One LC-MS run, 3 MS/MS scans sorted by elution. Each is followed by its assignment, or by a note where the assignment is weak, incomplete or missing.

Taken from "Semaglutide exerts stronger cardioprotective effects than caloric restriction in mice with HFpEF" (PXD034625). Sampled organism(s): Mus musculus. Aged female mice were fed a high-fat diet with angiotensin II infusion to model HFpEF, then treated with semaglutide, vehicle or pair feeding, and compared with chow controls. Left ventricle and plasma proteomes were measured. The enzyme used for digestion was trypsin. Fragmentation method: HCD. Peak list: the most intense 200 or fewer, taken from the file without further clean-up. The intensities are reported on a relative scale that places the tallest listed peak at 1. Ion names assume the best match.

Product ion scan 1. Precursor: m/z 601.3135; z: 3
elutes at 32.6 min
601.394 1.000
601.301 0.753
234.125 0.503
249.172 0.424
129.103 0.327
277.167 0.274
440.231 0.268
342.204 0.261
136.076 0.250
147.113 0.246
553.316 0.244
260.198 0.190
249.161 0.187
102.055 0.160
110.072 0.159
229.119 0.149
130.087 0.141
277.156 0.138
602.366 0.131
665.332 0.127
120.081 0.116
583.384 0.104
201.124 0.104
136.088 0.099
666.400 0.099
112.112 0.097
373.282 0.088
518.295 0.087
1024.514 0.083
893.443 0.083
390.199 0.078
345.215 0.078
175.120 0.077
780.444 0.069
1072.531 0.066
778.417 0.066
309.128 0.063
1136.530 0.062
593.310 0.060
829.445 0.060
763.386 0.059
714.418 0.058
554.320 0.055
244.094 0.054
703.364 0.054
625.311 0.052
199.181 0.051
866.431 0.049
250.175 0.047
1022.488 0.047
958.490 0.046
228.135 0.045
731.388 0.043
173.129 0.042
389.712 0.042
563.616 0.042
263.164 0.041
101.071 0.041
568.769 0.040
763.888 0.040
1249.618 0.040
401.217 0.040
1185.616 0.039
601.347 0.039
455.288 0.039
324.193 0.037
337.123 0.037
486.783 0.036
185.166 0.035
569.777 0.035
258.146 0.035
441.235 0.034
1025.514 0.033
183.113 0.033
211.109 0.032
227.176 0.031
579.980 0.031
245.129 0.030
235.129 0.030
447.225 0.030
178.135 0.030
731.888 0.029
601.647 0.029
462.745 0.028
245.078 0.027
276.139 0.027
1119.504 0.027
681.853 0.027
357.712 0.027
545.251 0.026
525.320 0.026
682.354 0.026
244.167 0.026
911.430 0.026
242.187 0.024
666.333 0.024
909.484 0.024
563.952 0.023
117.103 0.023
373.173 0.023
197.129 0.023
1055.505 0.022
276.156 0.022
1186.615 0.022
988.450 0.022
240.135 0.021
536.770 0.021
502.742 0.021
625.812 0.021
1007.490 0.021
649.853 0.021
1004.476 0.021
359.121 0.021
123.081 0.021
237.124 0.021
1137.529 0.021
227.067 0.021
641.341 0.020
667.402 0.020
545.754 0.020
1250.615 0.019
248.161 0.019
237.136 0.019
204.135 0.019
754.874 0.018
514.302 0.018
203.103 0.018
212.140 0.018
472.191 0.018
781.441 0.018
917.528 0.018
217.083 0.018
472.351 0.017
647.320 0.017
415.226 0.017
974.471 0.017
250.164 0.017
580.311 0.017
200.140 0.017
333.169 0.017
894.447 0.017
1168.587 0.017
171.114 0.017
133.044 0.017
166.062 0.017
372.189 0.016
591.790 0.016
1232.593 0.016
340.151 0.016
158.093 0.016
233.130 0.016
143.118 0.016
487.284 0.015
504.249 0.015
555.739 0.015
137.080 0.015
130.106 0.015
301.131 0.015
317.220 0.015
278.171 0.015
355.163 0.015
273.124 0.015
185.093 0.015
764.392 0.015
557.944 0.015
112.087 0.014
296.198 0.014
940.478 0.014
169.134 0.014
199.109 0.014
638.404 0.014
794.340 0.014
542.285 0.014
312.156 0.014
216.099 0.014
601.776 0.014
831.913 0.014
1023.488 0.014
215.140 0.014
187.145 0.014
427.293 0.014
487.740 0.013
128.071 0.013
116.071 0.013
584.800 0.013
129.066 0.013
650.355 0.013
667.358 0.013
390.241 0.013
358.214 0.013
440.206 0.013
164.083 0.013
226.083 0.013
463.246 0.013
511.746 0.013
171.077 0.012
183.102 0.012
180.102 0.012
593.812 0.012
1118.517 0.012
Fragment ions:
147.113	y1 +K
276.156	y2 +E
390.199	y3 +N
518.295	y4 +K
665.332	y5 +M(ox)
333.169	y5^2
778.417	y6 +I
389.712	y6^2
893.443	y7 +D
447.225	y7^2
1022.488	y8 +E
511.746	y8^2
1136.530	y9 +N
568.769	y9^2
1249.618	y10 +L
625.311	y10^2
681.853	y11^2 +L
763.386	y12^2 +Y
831.913	y13^2 +H
277.167	b2 +(+26)-IH
440.231	b3 +Y
553.316	b4 +L
666.400	b5 +L
780.444	b6 +N
909.484	b7 +E
1024.514	b8 +D
129.103	y1-H2O
130.087	y1-NH3
258.146	y2-H2O
372.189	y3-H2O
373.173	y3-NH3
647.320	y5-H2O
714.418	y6-CH4SO
357.712	y6-CH4SO^2
829.445	y7-CH4SO
415.226	y7-CH4SO^2
958.490	y8-CH4SO
1004.476	y8-H2O
502.742	y8-H2O^2
1072.531	y9-CH4SO
1118.517	y9-H2O
1119.504	y9-NH3
536.770	y9-CH4SO^2
1185.616	y10-CH4SO
1232.593	y10-NH3
593.310	y10-CH4SO^2
649.853	y11-CH4SO^2
731.388	y12-CH4SO^2
1007.490	b8-NH3
504.249	b8-NH3^2
112.112	a1
249.172	a2
525.320	a4
638.404	a5
579.980	precursor-CH4SO^3
199.181	internal LL-CO
200.140	internal LN-CO
201.124	internal DI-CO
216.099	internal NE-CO
217.083	internal ED-CO
226.083	internal NE-H2O
227.067	internal ED-H2O
227.176	internal LL
228.135	internal LN
229.119	internal DI
244.094	internal NE
245.078	internal ED
249.161	internal YL-CO
276.139	internal M(ox)K
277.156	internal YL
301.131	internal HY
359.121	internal NED
390.241	internal YLL
102.055	imm E
110.072	imm H
136.076	imm Y
130.106	y1-H2O 13C
137.080	imm Y 13C
250.164	internal YL-CO 13C
250.175	a2 13C
278.171	b2 13C
358.214	y6-CH4SO^2 13C
441.235	b3 13C
554.320	b4 13C
580.311	precursor-CH4SO^3 13C
593.812	y10-CH4SO^2 13C
625.812	y10^2 13C
650.355	y11-CH4SO^2 13C
666.333	y5 13C
667.402	b5 13C
682.354	y11^2 13C
731.888	y12-CH4SO^2 13C
763.888	y12^2 13C
764.392	y12^2 13C2
781.441	b6 13C
894.447	y7 13C
1023.488	y8 13C
1025.514	b8 13C
1137.529	y9 13C
1186.615	y10-CH4SO 13C
1250.615	y10 13C
Top candidate: (+26)-IHYLLNEDIM(ox)KNEK [0.85]; else something else [0.15]
Modified residues: an acetaldehyde adduct on the N-terminus and oxidation on M10; Order not fixed by the main ion series: none

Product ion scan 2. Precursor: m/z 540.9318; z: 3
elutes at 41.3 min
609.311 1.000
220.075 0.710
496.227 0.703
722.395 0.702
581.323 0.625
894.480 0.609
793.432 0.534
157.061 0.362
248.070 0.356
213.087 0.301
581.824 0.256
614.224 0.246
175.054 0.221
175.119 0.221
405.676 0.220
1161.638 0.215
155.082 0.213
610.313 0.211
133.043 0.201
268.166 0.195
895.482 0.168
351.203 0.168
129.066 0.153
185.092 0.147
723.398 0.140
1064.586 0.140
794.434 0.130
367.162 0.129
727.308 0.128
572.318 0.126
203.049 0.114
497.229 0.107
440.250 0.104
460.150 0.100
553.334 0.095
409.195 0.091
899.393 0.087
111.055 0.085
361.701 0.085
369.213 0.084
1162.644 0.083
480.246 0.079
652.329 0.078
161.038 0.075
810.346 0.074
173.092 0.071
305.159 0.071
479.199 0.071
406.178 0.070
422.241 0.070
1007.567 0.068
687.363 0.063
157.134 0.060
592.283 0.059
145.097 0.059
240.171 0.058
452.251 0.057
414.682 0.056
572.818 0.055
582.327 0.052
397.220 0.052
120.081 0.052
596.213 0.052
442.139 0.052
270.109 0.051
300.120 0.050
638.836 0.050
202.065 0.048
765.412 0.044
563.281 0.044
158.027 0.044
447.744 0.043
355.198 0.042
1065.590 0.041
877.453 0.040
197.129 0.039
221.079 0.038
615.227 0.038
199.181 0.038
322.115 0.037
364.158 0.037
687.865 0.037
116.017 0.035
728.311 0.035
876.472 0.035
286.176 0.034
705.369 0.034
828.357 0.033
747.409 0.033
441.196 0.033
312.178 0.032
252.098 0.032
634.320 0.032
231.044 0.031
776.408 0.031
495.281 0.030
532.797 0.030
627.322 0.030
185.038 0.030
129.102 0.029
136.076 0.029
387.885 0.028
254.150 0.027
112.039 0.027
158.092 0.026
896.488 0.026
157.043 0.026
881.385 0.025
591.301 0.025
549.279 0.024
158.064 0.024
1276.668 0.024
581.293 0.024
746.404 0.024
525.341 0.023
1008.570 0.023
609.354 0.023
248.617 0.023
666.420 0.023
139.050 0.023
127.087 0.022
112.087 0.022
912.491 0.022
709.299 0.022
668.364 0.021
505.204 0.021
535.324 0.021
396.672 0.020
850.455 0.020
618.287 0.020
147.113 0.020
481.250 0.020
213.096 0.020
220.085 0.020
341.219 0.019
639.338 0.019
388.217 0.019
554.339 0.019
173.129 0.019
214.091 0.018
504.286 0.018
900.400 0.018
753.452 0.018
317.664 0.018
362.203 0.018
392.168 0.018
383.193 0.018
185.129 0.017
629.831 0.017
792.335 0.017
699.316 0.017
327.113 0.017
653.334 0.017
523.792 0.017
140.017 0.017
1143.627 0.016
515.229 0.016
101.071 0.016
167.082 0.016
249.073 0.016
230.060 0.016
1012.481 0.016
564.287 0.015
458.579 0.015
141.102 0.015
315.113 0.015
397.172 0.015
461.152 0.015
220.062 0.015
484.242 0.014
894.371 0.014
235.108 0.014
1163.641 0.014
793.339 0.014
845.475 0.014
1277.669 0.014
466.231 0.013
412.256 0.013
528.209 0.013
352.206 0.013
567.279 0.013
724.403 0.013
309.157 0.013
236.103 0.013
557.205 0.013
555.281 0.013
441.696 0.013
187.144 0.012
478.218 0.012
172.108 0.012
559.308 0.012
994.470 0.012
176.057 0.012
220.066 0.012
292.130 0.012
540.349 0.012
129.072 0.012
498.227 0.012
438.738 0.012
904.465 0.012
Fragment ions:
175.119	y1 +R
312.178	y2 +H
409.195	y3 +D(-h2o)
496.227	y4 +S
248.617	y4^2
609.311	y5 +L
305.159	y5^2
722.395	y6 +L
361.701	y6^2
793.432	y7 +A
397.220	y7^2
894.480	y8 +T
447.744	y8^2
1007.567	y9 +L
504.286	y9^2
1064.586	y10 +G
532.797	y10^2
1161.638	y11 +P
581.323	y11^2
1276.668	y12 +D
638.836	y12^2
687.363	y13^2 +P
458.579	y13^3
248.070	b2 +C(cam)S
460.150	b4 +PD
557.205	b5 +P
614.224	b6 +G
727.308	b7 +L
828.357	b8 +T
899.393	b9 +A
1012.481	b10 +L
158.092	y1-NH3
392.168	y3-NH3
478.218	y4-H2O
479.199	y4-NH3
591.301	y5-H2O
592.283	y5-NH3
705.369	y6-NH3
776.408	y7-NH3
876.472	y8-H2O
877.453	y8-NH3
438.738	y8-H2O^2
495.281	y9-H2O^2
523.792	y10-H2O^2
1143.627	y11-H2O
572.318	y11-H2O^2
629.831	y12-H2O^2
230.060	b2-H2O
327.113	b3-H2O
442.139	b4-H2O
596.213	b6-H2O
709.299	b7-H2O
810.346	b8-H2O
881.385	b9-H2O
994.470	b10-H2O
133.043	a1
220.075	a2
699.316	a7
127.087	internal PG-CO
145.097	internal TA-CO
155.082	internal PG
157.134	internal AL-CO
167.082	internal SP-H2O
173.092	internal TA
185.092	internal SP
185.129	internal AL
213.087	internal PD
268.166	internal PGL
270.109	internal DPG
286.176	internal LTA
300.120	internal SPD
322.115	internal SD(-h2o)H
367.162	internal PDPG
369.213	internal PGLT
383.193	internal DPGL
397.172	internal SPDP
440.250	internal PGLTA
480.246	internal PDPGL
553.334	internal PGLTAL
581.293	internal PDPGLT
112.087	imm R-NH3
214.091	internal PD 13C
221.079	a2 13C
249.073	b2 13C
362.203	y6^2 13C
461.152	b4 13C
481.250	internal PDPGL 13C
497.229	y4 13C
554.339	internal PGLTAL 13C
572.818	y11-H2O^2 13C
581.824	y11^2 13C
582.327	y11^2 13C2
610.313	y5 13C
615.227	b6 13C
639.338	y12^2 13C
687.865	y13^2 13C
723.398	y6 13C
724.403	y6 13C2
728.311	b7 13C
794.434	y7 13C
895.482	y8 13C
896.488	y8 13C2
900.400	b9 13C
1008.570	y9 13C
1065.590	y10 13C
1162.644	y11 13C
1163.641	y11 13C2
1277.669	y12 13C
Top candidate: C(cam)SPDPGLTALLSD(-h2o)HR [0.85]; else something else [0.15]
Modified residues: carbamidomethylation on C1 and dehydration on D13; Order not fixed by the main ion series: C1-S2

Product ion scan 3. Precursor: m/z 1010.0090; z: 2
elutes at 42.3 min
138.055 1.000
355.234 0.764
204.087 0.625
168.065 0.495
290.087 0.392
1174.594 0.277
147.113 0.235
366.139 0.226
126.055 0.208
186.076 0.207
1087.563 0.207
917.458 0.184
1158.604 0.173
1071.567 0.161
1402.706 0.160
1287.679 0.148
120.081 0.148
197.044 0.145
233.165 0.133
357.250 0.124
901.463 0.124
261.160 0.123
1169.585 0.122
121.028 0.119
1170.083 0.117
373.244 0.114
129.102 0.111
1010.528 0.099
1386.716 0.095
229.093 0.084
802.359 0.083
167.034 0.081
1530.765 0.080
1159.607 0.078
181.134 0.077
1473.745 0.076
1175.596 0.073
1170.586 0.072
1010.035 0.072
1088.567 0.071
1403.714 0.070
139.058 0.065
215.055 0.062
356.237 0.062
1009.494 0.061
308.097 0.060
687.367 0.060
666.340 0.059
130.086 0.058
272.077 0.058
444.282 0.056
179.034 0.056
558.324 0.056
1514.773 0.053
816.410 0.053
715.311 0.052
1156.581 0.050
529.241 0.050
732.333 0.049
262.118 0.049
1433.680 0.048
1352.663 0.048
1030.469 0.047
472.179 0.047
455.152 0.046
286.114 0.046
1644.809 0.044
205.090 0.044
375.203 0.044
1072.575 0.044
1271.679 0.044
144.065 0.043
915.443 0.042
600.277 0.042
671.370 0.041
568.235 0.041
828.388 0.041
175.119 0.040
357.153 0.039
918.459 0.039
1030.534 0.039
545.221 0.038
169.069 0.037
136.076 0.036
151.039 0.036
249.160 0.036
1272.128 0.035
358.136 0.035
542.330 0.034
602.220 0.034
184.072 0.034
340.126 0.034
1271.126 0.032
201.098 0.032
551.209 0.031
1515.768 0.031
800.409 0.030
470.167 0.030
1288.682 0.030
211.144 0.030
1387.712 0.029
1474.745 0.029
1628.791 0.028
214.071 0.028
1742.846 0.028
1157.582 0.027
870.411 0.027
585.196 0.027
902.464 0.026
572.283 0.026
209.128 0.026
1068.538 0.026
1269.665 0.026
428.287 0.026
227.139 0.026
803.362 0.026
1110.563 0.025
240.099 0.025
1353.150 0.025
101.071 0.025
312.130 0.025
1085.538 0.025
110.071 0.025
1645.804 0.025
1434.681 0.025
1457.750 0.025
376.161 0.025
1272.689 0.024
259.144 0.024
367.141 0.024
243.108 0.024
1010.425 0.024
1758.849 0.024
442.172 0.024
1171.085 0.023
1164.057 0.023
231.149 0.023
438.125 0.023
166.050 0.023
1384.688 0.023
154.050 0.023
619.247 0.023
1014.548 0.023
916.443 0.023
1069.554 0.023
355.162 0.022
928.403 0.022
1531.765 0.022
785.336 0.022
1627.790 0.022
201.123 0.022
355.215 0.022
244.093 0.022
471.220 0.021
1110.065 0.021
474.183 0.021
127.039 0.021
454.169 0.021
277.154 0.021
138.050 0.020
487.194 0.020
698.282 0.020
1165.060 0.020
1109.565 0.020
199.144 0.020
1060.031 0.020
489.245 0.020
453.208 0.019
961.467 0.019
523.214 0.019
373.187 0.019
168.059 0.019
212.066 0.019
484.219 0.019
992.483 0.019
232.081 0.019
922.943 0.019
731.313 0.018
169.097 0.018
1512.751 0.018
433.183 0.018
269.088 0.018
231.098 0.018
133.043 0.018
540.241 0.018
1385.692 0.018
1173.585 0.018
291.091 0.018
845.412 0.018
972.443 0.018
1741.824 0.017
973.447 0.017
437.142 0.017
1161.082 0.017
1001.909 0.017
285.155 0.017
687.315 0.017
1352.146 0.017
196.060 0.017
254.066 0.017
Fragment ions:
147.113	y1 +K
373.244	y3 +P(ox)L
444.282	y4 +A
558.324	y5 +N
687.367	y6 +E
816.410	y7 +E
917.458	y8 +T
1030.534	y9 +I
1087.563	y10 +G
1174.594	y11 +S
1287.679	y12 +L
1402.706	y13 +D
1473.745	y14 +A
1530.765	y15 +G
1644.809	y16 +N
1758.849	y17 +N
261.160	b2 +IF
375.203	b3 +N
489.245	b4 +N
732.333	b7 +GAD
845.412	b8 +L
129.102	y1-H2O
130.086	y1-NH3
355.234	y3-H2O
1156.581	y11-H2O
1269.665	y12-H2O
1384.688	y13-H2O
1512.751	y15-H2O
1627.790	y16-NH3
529.241	b5-NH3
600.277	b6-NH3
715.311	b7-NH3
828.388	b8-NH3
972.443	b10-NH3
233.165	a2
243.108	internal NGA
244.093	internal GAD
286.114	internal NNG
357.153	internal NNGA
358.136	internal NGAD
376.161	internal FNN
433.183	internal FNNG
474.183	internal TEEN
120.081	imm F
356.237	y3-H2O 13C
918.459	y8 13C
973.447	b10-NH3 13C
1088.567	y10 13C
1157.582	y11-H2O 13C
1175.596	y11 13C
1288.682	y12 13C
1385.692	y13-H2O 13C
1403.714	y13 13C
1474.745	y14 13C
1531.765	y15 13C
1628.791	y16-NH3 13C
1645.804	y16 13C
Top candidate: IFNNGADLSGITEENAP(ox)LK [0.65]; else something else [0.35]